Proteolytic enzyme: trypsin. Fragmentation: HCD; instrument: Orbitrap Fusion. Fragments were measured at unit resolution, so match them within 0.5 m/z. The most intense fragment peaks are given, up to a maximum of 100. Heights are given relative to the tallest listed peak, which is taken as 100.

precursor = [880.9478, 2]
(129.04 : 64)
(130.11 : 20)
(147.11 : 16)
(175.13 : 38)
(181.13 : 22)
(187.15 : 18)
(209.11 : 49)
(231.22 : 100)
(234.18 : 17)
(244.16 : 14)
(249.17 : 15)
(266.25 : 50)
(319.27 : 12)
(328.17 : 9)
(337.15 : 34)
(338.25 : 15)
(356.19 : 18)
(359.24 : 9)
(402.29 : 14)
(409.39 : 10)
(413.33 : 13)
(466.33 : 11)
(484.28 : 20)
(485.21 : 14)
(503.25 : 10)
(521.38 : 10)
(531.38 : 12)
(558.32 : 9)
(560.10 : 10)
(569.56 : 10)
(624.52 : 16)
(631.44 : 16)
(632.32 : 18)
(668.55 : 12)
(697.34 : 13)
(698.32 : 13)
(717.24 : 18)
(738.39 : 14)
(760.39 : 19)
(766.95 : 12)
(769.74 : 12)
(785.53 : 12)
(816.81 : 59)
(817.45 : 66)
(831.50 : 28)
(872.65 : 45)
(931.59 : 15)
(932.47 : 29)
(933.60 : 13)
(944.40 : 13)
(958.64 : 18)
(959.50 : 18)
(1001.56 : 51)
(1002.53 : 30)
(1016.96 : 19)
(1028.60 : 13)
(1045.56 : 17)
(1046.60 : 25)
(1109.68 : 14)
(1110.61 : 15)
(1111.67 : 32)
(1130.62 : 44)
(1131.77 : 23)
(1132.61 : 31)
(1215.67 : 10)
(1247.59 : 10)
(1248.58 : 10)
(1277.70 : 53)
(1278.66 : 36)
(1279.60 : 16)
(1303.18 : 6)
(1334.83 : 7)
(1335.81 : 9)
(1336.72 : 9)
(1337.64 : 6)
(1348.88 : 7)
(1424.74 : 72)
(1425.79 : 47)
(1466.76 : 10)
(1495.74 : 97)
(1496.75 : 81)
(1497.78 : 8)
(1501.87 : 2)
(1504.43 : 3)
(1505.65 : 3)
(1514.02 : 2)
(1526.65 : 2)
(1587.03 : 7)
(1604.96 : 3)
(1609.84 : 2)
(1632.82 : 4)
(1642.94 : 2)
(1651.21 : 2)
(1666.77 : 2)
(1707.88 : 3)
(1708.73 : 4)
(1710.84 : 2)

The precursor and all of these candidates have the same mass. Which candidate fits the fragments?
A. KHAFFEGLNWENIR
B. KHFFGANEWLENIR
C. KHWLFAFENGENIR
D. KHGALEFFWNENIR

Which one? A, KHAFFEGLNWENIR. Number of matched b and y ions: 21 for A, 14 for B, 9 for C and 10 for D.

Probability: 99%
What each peak is: 1495.74 (y12); 1496.75 (y12 13C); 1424.74 (y11); 817.45 (b7); 816.81 (y13²⁺); 1277.70 (y10); 1001.56 (y8); 266.25 (b2); 1425.79 (y11 13C); 1130.62 (y9); 175.13 (y1); 1278.66 (y10 13C); 337.15 (b3); 1002.53 (y8 13C); 831.50 (y6); 1131.77 (y9 13C); 484.28 (b4); 760.39 (b6); 631.44 (b5); 249.17 (b2-NH3); 402.29 (y3); 944.40 (y7); 319.27 (b3-H2O); 531.38 (y4); 466.33 (b4-H2O); 409.39 (b7²⁺); 1632.82 (y13)